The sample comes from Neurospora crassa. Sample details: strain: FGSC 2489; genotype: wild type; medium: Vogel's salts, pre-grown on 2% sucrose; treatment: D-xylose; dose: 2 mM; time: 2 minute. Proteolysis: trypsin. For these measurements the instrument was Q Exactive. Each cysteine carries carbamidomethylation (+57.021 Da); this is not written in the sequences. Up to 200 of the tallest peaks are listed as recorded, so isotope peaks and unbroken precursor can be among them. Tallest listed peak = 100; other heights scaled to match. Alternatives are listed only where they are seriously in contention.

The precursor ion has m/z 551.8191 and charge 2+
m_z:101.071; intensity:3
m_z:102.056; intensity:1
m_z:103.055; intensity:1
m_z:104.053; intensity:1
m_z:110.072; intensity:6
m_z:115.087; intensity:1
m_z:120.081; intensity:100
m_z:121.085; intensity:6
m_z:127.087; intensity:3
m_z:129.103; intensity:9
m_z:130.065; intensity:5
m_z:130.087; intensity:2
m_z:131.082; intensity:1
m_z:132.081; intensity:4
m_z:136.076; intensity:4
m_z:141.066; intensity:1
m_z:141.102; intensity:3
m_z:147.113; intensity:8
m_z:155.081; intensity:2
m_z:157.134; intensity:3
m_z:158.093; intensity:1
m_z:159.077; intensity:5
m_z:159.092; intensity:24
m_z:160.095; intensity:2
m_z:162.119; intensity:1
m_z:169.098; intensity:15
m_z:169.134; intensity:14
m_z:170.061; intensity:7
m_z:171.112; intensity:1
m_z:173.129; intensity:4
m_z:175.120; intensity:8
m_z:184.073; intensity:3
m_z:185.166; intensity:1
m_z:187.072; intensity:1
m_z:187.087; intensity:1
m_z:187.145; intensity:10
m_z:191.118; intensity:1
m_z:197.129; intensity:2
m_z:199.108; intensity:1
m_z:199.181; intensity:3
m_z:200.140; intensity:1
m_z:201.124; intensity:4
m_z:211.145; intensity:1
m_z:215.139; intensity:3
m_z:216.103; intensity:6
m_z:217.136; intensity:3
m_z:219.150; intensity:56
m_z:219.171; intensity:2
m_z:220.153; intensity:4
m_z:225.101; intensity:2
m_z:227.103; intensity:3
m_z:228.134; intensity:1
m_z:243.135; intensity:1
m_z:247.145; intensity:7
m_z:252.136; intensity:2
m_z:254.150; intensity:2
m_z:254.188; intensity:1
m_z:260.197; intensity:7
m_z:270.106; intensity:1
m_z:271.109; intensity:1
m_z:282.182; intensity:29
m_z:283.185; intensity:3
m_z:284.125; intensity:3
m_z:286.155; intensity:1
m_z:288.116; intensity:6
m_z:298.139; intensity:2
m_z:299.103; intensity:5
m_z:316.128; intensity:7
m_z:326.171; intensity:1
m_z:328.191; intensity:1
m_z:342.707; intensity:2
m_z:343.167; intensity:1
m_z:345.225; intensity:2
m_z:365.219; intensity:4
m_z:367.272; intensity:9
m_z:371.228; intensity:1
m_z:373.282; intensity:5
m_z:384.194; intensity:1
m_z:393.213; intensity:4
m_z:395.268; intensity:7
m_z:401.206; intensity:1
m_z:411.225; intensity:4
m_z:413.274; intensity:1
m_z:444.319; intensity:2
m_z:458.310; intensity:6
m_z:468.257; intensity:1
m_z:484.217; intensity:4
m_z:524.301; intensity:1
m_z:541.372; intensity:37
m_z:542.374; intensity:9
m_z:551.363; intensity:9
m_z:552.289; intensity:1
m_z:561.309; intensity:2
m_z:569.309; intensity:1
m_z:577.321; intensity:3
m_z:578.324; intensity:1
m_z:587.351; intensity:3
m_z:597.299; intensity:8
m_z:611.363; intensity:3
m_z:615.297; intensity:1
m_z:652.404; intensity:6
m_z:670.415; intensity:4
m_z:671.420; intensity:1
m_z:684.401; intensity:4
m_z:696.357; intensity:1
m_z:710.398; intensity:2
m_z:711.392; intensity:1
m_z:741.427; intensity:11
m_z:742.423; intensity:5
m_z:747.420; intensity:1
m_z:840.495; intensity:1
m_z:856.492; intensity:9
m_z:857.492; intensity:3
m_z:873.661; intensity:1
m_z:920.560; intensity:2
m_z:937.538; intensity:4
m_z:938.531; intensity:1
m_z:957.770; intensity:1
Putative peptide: FVWEPALIK, probability 99%
PTMs: none | Theoretical neutral mass: 1101.6223 Da | Mass error: +1.3 ppm | Matched intensity: 61% | Cleavages seen: 7 of 8 | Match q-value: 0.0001 | Protein match: T-complex protein 1 subunit eta (NCU09700, Q7S2S6) | Residues: 494-502
Annotated peaks: 102.056 [Imm-E]; 120.081 [Imm-F]; 121.085 [Imm-F iso1]; 129.103 [y1-H2O]; 130.087 [y1-NH3]; 141.102 [PA-CO internal]; 147.113 [y1]; 159.092 [Imm-W]; 160.095 [Imm-W iso1]; 169.098 [PA internal]; 199.108 [EP-CO internal]; 219.150 [a2]; 220.153 [a2 iso1]; 227.103 [EP internal]; 247.145 [b2]; 260.197 [y2]; 282.182 [PAL internal]; 283.185 [PAL internal iso1]; 286.155 [VW internal]; 298.139 [EPA internal]; 316.128 [WE internal]; 373.282 [y3]; 395.268 [PALI internal]; 411.225 [EPAL internal]; 444.319 [y4]; 484.217 [WEPA internal]; 541.372 [y5]; 542.374 [y5 iso1]; 652.404 [y6-H2O]; 670.415 [y6]; 671.420 [y6 iso1]; 856.492 [y7]; 857.492 [y7 iso1]